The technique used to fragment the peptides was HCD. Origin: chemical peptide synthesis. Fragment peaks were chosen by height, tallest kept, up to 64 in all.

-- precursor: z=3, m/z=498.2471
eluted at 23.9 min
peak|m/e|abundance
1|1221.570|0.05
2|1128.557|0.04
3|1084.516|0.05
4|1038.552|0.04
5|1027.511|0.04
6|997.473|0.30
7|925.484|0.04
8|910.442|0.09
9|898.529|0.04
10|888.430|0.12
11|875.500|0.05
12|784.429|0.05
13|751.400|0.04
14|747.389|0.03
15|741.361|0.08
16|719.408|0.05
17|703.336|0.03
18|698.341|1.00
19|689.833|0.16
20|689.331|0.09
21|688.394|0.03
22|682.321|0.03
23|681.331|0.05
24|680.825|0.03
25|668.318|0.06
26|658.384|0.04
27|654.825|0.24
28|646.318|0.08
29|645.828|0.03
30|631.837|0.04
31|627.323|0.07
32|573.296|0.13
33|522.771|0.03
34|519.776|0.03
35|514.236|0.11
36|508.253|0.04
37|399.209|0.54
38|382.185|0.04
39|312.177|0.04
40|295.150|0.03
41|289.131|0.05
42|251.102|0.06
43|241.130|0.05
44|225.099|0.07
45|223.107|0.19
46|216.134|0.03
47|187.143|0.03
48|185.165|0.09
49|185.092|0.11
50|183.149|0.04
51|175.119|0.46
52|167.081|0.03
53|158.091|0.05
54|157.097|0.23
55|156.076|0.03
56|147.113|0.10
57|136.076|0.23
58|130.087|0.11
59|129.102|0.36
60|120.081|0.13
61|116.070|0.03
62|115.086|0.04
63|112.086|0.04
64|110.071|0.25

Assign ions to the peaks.
* 175.119 = y1 +R
* 312.177 = y2 +H
* 399.209 = y3 +S
* 514.236 = y4 +D
* 627.323 = y5 +L
* 741.361 = y6 +N
* 888.430 = y7 +F
* 522.771 = y8++ +R
* 573.296 = y9++ +T
* 654.825 = y10++ +Y
* 698.341 = y11++ +S
* 185.092 = b2 +PS
* 158.091 = y1-NH3
* 295.150 = y2-NH3
* 382.185 = y3-NH3
* 1027.511 = y8-NH3
* 1128.557 = y9-NH3
* 646.318 = y10-NH3++
* 689.331 = y11-H2O++
* 689.833 = y11-NH3++
* 167.081 = b2-H2O
* 157.097 = a2
* 223.107 = SY-CO internal
* 225.099 = SH internal
* 251.102 = SY internal
* 508.253 = SYTR internal
* 110.071 = H immonium
* 112.086 = R-NH3 immonium
* 120.081 = F immonium
* 136.076 = Y immonium

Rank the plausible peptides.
{"PSYTRFNLDSHR": 0.99}

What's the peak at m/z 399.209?
What appears at m/z 399.209 is y3, namely the last 3 residues (SHR), charge 1+.

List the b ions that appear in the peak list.
b2.

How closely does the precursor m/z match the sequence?
By calculation the m/z is 498.2479, which means an error of -1.6 ppm.

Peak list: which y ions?
y1, y2, y3, y4, y5, y6, y7, y8, y9, y10 and y11.